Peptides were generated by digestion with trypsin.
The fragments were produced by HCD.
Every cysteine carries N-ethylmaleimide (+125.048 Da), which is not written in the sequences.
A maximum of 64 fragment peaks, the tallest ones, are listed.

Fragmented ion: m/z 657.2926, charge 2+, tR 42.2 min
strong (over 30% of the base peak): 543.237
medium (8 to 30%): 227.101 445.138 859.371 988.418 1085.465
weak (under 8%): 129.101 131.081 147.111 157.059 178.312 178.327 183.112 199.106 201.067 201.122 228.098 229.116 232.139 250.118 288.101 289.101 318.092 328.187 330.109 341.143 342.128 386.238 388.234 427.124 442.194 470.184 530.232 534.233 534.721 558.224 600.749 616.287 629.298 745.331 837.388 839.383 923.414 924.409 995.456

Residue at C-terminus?
R, that is, arginine.

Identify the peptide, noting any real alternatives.
LDPENECGVGR
Match confidence: high, 99%
Other possibilities: none close

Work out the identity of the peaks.
232.139	y2
388.234	y4
616.287	y5
745.331	y6
859.371	y7
988.418	y8
1085.465	y9
543.237	y9^2+
600.749	y10^2+
229.116	b2
534.233	y9-18^2+
534.721	y9-17^2+
201.122	a2
199.106	int PE-28
227.101	int PE
341.143	int PEN
342.128	int DPE

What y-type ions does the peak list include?
y2, y4, y5, y6, y7, y8, y9 and y10.

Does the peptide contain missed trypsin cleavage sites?
None.

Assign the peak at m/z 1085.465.
mz=1085.465; ion=y9; description=the last 9 residues (PENECGVGR), charge 1+